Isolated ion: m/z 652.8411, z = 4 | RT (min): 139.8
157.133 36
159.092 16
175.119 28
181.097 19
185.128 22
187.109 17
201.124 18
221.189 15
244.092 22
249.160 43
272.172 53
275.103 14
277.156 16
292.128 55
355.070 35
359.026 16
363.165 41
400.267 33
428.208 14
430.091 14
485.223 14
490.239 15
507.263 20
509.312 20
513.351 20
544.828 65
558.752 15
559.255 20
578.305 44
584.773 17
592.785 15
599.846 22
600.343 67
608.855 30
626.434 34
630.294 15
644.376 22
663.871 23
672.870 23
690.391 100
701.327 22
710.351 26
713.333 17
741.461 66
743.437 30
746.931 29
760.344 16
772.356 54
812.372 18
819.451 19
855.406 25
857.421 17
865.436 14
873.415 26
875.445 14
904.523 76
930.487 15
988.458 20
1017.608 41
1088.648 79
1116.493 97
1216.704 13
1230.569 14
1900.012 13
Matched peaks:
175.119 → y1 +R
272.172 → y2 +P
400.267 → y3 +K
513.351 → y4 +L
626.434 → y5 +L
741.461 → y6 +D
904.523 → y7 +Y
1017.608 → y8 +L
509.312 → y8++
1088.648 → y9 +A
544.828 → y9++
1216.704 → y10 +Q
608.855 → y10++
690.391 → y11++ +Y
746.931 → y12++ +I
277.156 → b2 +YI
630.294 → b5 +SHE
701.327 → b6 +A
772.356 → b7 +A
873.415 → b8 +T
1116.493 → b10 +NE
558.752 → b10++
599.846 → y10-H2O++
600.343 → y10-NH3++
855.406 → b8-H2O
428.208 → b8-H2O++
485.223 → b9-H2O++
249.160 → a2
157.133 → int. AL-CO
185.128 → int. AL
201.124 → int. IS
244.092 → int. NE
292.128 → int. YQ
363.165 → int. YQA
559.255 → b10++ isotope
Suggested sequence: YISHEAATNEIYQALYDLLKPR 0.99
Modified residues: none; Formula: C119H182N30O36; Calculated monoisotopic mass: 2607.3333 Da; Intensity explained: 70%; Bonds covered: 17 of 21; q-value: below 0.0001; Protein: NADPH-dependent 7-cyano-7-deazaguanine reductase (queF, O67073); Protein positions: 81-102; Protein's organism: Aquifex aeolicus; Measured neutral mass: 2607.335 Da

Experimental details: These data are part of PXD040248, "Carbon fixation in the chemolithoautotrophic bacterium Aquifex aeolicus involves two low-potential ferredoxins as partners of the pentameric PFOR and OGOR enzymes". The sample analysed here came from Aquifex aeolicus. Recorded for this sample: strain: VF5; material: cells; medium: SME mineral medium with H2/CO2 and thiosulfate; time: late exponential phase; extract: soluble fraction. Proteins were subjected to digestion with trypsin. Instrument = Q Exactive; fragmentation = HCD.